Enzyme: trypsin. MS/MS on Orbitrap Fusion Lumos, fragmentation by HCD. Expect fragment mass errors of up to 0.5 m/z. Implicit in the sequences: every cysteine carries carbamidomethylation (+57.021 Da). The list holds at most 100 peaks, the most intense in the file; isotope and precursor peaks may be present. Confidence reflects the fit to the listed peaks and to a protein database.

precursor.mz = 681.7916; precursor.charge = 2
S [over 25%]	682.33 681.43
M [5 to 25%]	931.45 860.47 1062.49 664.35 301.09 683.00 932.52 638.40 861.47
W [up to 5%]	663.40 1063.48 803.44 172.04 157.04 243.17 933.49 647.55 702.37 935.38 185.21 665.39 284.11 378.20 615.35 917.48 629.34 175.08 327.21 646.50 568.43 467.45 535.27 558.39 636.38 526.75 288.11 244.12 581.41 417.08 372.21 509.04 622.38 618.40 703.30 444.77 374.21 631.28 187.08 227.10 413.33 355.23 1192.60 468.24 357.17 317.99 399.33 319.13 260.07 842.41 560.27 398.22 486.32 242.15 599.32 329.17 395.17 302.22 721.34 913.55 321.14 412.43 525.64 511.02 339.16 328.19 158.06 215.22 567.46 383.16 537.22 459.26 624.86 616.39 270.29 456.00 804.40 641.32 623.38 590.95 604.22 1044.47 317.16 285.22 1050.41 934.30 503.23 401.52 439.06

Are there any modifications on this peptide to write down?
The answer is no.

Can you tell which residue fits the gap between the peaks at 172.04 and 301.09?
The residue matching the gap of 129.05 is glutamate (E), residue mass 129.04.

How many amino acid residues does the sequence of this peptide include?
The peptide is 13 residues long.

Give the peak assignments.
[(175.08, "y1 +R"), (395.17, "y3 +GY"), (558.39, "y4 +Y"), (615.35, "y5 +G"), (702.37, "y6 +S"), (803.44, "y7 +T"), (860.47, "y8 +G"), (931.45, "y9 +A"), (1062.49, "y10 +M"), (624.86, "y12++ +GE"), (172.04, "b2 +NG"), (301.09, "b3 +E"), (503.23, "b5 +MA"), (560.27, "b6 +G"), (157.04, "y1-H2O"), (321.14, "y2-NH3"), (378.20, "y3-NH3"), (842.41, "y8-H2O"), (1044.47, "y10-H2O"), (284.11, "b3-NH3"), (616.39, "y5 iso1"), (703.30, "y6 iso1"), (804.40, "y7 iso1"), (861.47, "y8 iso1"), (932.52, "y9 iso1"), (1063.48, "y10 iso1")]

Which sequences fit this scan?
NGEMAGTSGYGYR
Est. probability: 0.99

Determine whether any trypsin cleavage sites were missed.
The peptide contains none.

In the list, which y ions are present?
y1, y3, y4, y5, y6, y7, y8, y9, y10 and y12.